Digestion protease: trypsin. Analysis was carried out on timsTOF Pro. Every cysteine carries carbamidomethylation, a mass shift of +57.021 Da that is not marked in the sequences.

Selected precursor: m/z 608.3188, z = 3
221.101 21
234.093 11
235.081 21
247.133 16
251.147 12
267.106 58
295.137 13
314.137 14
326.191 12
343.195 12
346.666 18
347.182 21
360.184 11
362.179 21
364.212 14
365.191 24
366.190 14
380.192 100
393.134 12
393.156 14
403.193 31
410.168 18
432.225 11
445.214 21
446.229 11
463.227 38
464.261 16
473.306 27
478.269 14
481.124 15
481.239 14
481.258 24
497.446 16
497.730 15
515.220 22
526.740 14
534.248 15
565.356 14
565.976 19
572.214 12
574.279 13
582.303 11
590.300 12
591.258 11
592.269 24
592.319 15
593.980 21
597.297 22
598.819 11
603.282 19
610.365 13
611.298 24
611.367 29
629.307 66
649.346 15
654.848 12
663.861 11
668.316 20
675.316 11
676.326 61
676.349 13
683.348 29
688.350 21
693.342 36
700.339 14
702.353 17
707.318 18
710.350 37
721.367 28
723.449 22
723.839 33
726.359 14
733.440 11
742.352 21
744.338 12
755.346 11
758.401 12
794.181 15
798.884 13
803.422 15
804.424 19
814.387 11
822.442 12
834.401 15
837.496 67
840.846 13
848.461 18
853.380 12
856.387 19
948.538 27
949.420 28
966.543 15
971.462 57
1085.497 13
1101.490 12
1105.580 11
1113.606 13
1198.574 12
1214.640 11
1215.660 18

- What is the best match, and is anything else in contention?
  EHITQTFENIHNLVK
Estimated probability: 99%

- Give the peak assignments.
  {"y4": 473.306, "y5": 610.365, "y6": 723.449, "y7": 837.496, "y8": 966.543, "y9": 1113.606, "y10": 1214.640, "b2": 267.106, "b3": 380.192, "b4": 481.239, "b6": 710.350, "y8-H2O": 948.538, "y10-H2O 2+": 598.819, "b3-H2O": 362.179, "b4-H2O": 463.227, "b5-NH3": 592.269, "b6-H2O 2+": 346.666, "b12-H2O 2+": 723.839, "internal ITQ": 343.195, "internal NIH": 365.191, "internal HNLV": 464.261}

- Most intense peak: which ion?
  The m/z 380.192 peak is b3, meaning the first 3 residues (EHI), charge 1+.

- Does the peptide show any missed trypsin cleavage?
  Zero missed sites.